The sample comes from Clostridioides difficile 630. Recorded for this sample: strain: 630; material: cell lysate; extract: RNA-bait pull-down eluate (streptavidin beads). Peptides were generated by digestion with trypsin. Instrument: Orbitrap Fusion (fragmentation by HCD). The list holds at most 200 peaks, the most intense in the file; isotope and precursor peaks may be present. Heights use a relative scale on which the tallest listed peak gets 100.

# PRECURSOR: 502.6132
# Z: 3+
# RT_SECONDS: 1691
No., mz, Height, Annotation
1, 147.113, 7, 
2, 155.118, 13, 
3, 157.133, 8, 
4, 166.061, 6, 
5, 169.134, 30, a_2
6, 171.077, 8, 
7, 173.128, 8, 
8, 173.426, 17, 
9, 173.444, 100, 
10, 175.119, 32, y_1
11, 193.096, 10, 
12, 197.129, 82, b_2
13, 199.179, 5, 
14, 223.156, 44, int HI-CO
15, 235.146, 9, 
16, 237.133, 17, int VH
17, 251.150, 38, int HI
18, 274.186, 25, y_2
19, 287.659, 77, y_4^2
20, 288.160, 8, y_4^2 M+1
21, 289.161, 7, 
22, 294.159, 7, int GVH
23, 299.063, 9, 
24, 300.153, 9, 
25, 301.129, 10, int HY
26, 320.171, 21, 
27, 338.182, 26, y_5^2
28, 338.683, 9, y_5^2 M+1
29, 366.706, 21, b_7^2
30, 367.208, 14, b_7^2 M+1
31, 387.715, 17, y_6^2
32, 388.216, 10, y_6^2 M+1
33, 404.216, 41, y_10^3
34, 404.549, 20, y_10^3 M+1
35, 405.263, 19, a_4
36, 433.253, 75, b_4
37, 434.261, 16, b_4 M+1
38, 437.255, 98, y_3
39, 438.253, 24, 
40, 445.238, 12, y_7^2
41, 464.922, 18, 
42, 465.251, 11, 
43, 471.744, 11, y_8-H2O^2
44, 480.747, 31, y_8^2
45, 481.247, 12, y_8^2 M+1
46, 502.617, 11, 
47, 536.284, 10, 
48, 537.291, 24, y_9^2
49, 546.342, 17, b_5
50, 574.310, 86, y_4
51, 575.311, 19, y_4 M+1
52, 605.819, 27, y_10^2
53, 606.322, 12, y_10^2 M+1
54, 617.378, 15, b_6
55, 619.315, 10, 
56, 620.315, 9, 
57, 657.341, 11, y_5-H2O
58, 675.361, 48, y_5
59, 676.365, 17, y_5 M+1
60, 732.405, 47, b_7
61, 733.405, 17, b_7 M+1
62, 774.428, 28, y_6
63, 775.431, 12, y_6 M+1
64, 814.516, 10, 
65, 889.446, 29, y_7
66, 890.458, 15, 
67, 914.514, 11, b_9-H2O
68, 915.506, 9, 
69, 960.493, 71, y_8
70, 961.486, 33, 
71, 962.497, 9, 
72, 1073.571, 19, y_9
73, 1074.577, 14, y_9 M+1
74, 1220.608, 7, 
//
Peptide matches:
* [Delta:H(2)C(2)]-LGVHIADVTHYVR [probable]
Calculated monoisotopic mass: 1504.8150 Da | Mass error: +1.8 ppm | Bonds covered: 11 of 12 | Precursor neutral mass: 1504.818 Da